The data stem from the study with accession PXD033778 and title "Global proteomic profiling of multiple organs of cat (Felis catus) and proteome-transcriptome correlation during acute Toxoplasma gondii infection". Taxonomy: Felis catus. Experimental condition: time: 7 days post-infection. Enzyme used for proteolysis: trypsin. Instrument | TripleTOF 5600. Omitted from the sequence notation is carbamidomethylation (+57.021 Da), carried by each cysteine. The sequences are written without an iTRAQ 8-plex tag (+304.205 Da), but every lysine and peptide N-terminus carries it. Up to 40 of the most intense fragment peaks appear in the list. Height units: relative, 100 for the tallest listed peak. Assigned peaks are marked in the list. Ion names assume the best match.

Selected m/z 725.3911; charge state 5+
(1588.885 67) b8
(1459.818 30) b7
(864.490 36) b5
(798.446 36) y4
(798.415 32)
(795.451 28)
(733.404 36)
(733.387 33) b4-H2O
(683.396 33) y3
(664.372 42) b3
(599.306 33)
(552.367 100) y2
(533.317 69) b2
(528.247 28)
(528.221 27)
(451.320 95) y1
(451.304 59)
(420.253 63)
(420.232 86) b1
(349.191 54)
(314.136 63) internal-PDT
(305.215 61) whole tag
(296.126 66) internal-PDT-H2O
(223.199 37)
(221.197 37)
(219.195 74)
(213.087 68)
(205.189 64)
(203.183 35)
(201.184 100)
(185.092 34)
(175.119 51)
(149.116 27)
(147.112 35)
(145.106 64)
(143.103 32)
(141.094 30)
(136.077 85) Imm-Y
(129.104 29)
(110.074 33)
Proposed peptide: DIMSIYKEPPPGMFVVPDTVDMTK
How sure: fairly confident, 90%
Calculated monoisotopic mass: 3621.9265 Da; Cleavages seen: 10 of 23; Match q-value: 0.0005; Source protein: Ubiquitin-conjugating enzyme E2 Z (UBE2Z, A0ABI7ZNZ7); Protein positions: 107-130; Precursor neutral mass: 3621.919 Da; Order not fixed by the main ion series: S4-I5, Y6-K7, P9-V20